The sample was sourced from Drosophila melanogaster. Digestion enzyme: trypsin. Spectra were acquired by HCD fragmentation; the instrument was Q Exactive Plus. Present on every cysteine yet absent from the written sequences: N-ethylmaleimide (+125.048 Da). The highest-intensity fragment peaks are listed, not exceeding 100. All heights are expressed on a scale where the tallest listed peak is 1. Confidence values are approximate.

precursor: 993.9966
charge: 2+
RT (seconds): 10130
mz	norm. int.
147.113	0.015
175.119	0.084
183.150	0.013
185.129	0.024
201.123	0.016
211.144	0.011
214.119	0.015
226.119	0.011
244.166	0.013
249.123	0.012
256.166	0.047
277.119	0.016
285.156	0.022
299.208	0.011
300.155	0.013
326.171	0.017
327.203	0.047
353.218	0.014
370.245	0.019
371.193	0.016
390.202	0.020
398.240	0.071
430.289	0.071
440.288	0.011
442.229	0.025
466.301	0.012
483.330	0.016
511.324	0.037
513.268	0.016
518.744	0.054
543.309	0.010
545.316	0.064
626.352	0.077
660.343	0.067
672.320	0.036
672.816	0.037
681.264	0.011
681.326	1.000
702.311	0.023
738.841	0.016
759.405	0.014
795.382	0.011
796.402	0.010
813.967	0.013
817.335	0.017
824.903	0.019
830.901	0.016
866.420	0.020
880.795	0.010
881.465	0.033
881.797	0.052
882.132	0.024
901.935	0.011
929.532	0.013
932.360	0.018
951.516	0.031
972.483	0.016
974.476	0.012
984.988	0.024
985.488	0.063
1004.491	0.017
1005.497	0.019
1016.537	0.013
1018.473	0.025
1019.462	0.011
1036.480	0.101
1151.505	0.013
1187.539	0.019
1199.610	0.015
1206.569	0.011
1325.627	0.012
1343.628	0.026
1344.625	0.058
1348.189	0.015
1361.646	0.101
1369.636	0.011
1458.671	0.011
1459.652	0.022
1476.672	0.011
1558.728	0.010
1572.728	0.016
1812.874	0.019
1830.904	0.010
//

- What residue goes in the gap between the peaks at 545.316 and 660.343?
  The peaks are 115.027 apart, matching aspartate (D) with residue mass 115.027.

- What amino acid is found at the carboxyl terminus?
  It is arginine (R).

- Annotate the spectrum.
  175.119 (y1), 183.150 (int(PL-CO)), 185.129 (b2), 211.144 (int(PL)), 214.119 (int(AAA)), 256.166 (b3), 299.208 (a4), 300.155 (int(ALD)), 326.171 (int(LDP)), 327.203 (b4), 370.245 (a5), 371.193 (int(AALD)), 398.240 (b5), 430.289 (y3), 483.330 (a6), 511.324 (b6), 545.316 (y4), 626.352 (b7), 660.343 (y5), 672.320 (y11-H2O²⁺), 672.816 (y11-NH3²⁺), 681.326 (y11²⁺), 702.311 (int(PLDFND)), 738.841 (y12²⁺), 795.382 (y13²⁺), 830.901 (y14²⁺), 866.420 (y15²⁺), 901.935 (y16²⁺), 951.516 (b10), 984.988 (prec-H2O²⁺), 985.488 (prec-NH3²⁺), 1018.473 (y8-H2O), 1019.462 (y8-NH3), 1036.480 (y8), 1151.505 (y9), 1343.628 (y11-H2O), 1344.625 (y11-NH3), 1361.646 (y11), 1458.671 (y12-H2O), 1459.652 (y12-NH3), 1476.672 (y12), 1572.728 (y13-NH3), 1812.874 (b17)

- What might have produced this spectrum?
  ALAAALDPLDFNDDDVRR (0.99)

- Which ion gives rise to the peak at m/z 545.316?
  m/z: 545.316 | Ion: y4 | Description: the last 4 residues (DVRR), charge 1+

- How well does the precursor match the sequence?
  The calculated value is m/z 993.9976, and the resulting error is -1.0 ppm.